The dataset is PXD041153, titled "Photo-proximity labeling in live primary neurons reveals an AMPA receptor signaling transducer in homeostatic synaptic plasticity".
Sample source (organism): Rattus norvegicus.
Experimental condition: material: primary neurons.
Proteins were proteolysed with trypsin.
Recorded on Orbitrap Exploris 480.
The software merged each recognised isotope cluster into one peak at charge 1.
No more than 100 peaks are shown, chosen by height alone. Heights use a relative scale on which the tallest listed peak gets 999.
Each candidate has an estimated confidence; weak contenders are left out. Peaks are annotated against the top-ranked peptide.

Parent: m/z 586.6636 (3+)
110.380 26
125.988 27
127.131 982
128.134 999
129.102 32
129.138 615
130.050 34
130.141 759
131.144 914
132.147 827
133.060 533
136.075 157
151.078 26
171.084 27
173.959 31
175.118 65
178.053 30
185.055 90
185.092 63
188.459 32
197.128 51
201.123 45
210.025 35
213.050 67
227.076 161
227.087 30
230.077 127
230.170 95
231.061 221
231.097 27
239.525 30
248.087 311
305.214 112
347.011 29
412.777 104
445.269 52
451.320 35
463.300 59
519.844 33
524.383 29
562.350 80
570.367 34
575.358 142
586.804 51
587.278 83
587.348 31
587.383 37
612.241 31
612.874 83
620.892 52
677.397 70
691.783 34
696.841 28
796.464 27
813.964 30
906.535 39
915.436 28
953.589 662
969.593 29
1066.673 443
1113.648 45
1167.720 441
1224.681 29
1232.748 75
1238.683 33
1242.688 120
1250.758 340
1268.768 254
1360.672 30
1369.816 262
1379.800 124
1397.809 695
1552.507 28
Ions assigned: y2 (248.087) | b2^2+ (412.777) | b3 (953.589) | b4 (1066.673) | b5 (1167.720) | b6 (1268.768) | b7 (1397.809) | y2-H2O (230.077) | y2-NH3 (231.061) | b5-H2O^2+ (575.358) | b6-H2O (1250.758) | b7-H2O (1379.800) | a7 (1369.816) | TE internal (231.097) | K[TMTpro]E internal (562.350) | whole tag (305.214) | tag reporter (127.131) | tag reporter (128.134) | tag reporter (129.138) | tag reporter (130.141) | tag reporter (131.144) | tag reporter (132.147)
Sequence: [TMTpro]-SK[TMTpro]ELTTEIDN (firm, 99%)
Modified residues: a TMTpro tag on the N-terminus and a TMTpro tag on K2; Elemental formula: C63[13C]14H130N14[15N]4O27; Monoisotopic mass: 1756.9704 Da; Mass error: -0.8 ppm; Explained intensity: 76%; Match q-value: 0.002; Protein match: Keratin, type I cytoskeletal 10 (KRT10, P13645); Protein positions: 344-353; Protein's organism: Homo sapiens; Observed mass: 1756.969 Da